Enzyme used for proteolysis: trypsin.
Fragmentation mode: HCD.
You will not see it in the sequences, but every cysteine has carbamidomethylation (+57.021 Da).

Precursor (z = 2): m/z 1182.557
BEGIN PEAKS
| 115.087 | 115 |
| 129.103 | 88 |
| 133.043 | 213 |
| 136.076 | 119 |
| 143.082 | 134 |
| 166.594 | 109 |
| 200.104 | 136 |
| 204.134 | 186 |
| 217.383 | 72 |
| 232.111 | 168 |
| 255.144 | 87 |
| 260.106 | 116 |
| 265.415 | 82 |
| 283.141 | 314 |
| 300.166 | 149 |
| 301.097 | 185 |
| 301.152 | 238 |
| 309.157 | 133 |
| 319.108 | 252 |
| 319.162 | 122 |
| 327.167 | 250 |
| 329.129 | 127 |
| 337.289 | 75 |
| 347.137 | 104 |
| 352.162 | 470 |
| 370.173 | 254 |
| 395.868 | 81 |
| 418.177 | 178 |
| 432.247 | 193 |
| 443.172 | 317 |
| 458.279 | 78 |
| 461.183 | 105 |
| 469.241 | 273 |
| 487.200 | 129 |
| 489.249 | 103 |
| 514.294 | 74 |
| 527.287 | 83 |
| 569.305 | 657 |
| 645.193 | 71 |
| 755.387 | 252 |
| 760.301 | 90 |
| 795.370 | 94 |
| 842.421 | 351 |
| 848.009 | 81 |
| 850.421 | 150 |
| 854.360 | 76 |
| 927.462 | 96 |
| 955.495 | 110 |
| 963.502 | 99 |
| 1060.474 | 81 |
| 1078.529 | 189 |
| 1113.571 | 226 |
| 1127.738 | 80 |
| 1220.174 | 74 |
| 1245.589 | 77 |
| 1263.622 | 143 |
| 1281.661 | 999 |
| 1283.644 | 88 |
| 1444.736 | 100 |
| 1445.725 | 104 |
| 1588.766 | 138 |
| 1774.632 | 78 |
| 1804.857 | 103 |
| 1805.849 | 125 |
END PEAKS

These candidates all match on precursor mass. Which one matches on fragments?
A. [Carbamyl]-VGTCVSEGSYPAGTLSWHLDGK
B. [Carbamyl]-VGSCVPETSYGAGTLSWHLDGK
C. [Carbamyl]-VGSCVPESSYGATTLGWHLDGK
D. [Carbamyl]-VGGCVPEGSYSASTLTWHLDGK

(A)

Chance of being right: 99%
Fragment ions:
1281.66,y12
569.31,y5
842.42,y7
443.17,b4-H2O
283.14,b3-H2O
755.39,y6
319.11,internal-GTC
327.17,internal-PAGT
301.15,b3
1113.57,y10
133.04,immonium C(cam)
432.25,y4
204.13,y2
301.10,internal-GTC-H2O
418.18,internal-GTCV
232.11,internal-CV-CO
1588.77,y15
200.10,b2
143.08,b1
329.13,internal-CVS-H2O
1805.85,y17 iso1
319.16,y3
136.08,immonium Y
260.11,internal-CV
115.09,a1
955.50,y8
461.18,b4
347.14,internal-CVS
1804.86,y17
1444.74,y13
129.10,y1-H2O
527.29,internal-PAGTLS